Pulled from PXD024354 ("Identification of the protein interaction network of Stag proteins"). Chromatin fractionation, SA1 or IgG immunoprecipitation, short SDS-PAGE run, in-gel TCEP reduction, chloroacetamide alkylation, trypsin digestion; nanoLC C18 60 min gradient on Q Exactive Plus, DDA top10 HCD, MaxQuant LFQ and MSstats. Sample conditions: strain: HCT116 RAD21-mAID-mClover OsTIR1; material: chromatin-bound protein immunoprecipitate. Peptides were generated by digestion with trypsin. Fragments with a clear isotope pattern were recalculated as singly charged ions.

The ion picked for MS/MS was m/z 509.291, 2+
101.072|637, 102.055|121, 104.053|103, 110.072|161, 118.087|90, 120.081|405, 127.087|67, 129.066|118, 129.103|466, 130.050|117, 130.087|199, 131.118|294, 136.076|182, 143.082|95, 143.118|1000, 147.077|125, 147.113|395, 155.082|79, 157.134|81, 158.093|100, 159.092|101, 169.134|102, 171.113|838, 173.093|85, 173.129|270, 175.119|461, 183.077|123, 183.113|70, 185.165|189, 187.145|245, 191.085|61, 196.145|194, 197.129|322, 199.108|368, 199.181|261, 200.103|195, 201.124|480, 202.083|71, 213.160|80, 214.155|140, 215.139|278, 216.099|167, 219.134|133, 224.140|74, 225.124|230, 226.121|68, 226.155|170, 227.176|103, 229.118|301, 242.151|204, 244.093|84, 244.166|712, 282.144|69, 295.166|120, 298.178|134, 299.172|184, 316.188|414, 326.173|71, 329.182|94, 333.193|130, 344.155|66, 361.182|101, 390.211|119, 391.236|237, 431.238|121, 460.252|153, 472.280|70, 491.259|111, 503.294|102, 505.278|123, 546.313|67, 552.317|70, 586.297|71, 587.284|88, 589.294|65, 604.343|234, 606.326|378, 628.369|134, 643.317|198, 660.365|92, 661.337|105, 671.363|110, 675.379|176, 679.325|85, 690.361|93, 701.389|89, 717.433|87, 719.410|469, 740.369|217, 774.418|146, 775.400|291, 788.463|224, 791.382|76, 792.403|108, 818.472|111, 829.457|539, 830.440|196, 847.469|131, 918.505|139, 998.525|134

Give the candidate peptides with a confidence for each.
1. VAQLTNFPK (99%)

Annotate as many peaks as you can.
143.118 is a2, 171.113 is b2, 244.166 is y2, 101.072 is Q immonium, 829.457 is y7-H2O, 719.410 is y6, 129.103 is y1-H2O, 120.081 is F immonium, 147.113 is y1, 606.326 is y5, 391.236 is y3, 130.087 is y1-NH3, 830.440 is y7-NH3, 299.172 is b3, 226.155 is y2-H2O, 774.418 is b7, 918.505 is y8, 847.469 is y7, 505.278 is y4, 329.182 is int(LTN), 282.144 is b3-NH3, 589.294 is y5-NH3

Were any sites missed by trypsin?
None were missed.

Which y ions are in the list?
y1, y2, y3, y4, y5, y6, y7 and y8.